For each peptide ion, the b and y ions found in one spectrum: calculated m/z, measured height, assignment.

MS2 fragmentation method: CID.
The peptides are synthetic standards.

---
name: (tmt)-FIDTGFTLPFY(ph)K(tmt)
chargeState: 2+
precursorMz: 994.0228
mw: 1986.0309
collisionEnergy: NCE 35
ions:
- [376.276, 7, "y1"]
- [377.239, 11, "b1"]
- [490.323, 8, "b2"]
- [539.283, 1, "y6++"]
- [605.350, 55, "b3"]
- [619.305, 6, "y2"]
- [706.397, 11, "b4"]
- [749.365, 2, "y10++"]
- [763.419, 9, "b5"]
- [766.374, 4, "y3"]
- [805.907, 2, "y11++"]
- [863.427, 100, "y4"]
- [910.487, 19, "b6"]
- [976.511, 35, "y5"]
- [1011.535, 17, "b7"]
- [1077.558, 15, "y6"]
- [1124.619, 38, "b8"]
- [1224.627, 6, "y7"]
- [1281.648, 8, "y8"]
- [1368.740, 3, "b10"]
- [1382.696, 31, "y9"]
- [1497.723, 5, "y10"]
- [1610.807, 5, "y11"]
- [1611.770, 4, "b11"]

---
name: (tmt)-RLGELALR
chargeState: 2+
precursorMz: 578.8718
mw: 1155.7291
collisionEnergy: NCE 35
ions:
- [175.119, 25, "y1"]
- [288.203, 6, "y2"]
- [301.187, 3, "y5++"]
- [329.698, 5, "y6++"]
- [343.213, 8, "b4++"]
- [359.240, 10, "y3"]
- [386.271, 34, "b1"]
- [399.755, 9, "b5++"]
- [435.274, 14, "b6++"]
- [472.324, 100, "y4"]
- [491.816, 53, "b7++"]
- [499.355, 6, "b2"]
- [556.377, 24, "b3"]
- [601.367, 2, "y5"]
- [658.388, 18, "y6"]
- [685.419, 77, "b4"]
- [771.472, 65, "y7"]
- [798.503, 5, "b5"]
- [869.541, 18, "b6"]
- [982.625, 86, "b7"]

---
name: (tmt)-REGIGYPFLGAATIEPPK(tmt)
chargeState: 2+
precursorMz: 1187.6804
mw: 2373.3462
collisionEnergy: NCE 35
ions:
- [376.276, 42, "y1"]
- [386.271, 2, "b1"]
- [473.328, 15, "y2"]
- [515.314, 3, "b2"]
- [570.381, 100, "y3"]
- [572.335, 9, "b3"]
- [613.371, 2, "y10++"]
- [685.419, 3, "b4"]
- [686.906, 1, "y11++"]
- [699.424, 9, "y4"]
- [731.406, 2, "b12++"]
- [742.441, 5, "b5"]
- [812.508, 5, "y5"]
- [902.993, 1, "b15++"]
- [905.504, 11, "b6"]
- [913.556, 5, "y6"]
- [930.527, 2, "y16++"]
- [951.520, 13, "b16++"]
- [984.593, 9, "y7"]
- [1000.046, 2, "b17++"]
- [1002.557, 1, "b7"]
- [1055.630, 2, "y8"]
- [1112.651, 9, "y9"]
- [1149.625, 7, "b8"]
- [1225.735, 2, "y10"]
- [1262.709, 12, "b9"]
- [1319.731, 4, "b10"]
- [1372.804, 1, "y11"]
- [1390.768, 6, "b11"]
- [1461.805, 6, "b12"]
- [1469.857, 9, "y12"]
- [1562.853, 6, "b13"]
- [1632.920, 6, "y13"]
- [1675.937, 16, "b14"]
- [1689.941, 1, "y14"]
- [1804.979, 68, "b15"]
- [1860.047, 3, "y16"]
- [1902.032, 1, "b16"]

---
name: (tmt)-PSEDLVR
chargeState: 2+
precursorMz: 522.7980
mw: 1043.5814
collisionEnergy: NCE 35
ions:
- [175.119, 16, "y1"]
- [274.187, 1, "y2"]
- [387.271, 75, "y3"]
- [414.255, 2, "b2"]
- [502.298, 22, "y4"]
- [543.298, 10, "b3"]
- [631.341, 2, "y5"]
- [658.325, 100, "b4"]
- [718.373, 3, "y6"]
- [771.409, 29, "b5"]
- [870.477, 30, "b6"]

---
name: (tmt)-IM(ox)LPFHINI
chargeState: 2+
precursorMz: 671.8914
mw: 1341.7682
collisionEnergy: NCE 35
ions:
- [343.254, 1, "b1"]
- [359.229, 2, "y3"]
- [492.781, 100, "b6++"]
- [496.288, 4, "y4"]
- [549.323, 64, "b7++"]
- [603.374, 7, "b3"]
- [606.344, 81, "b8++"]
- [643.356, 4, "y5"]
- [740.409, 3, "y6"]
- [847.495, 15, "b5"]
- [984.554, 11, "b6"]
- [1000.528, 1, "y8"]
- [1097.638, 1, "b7"]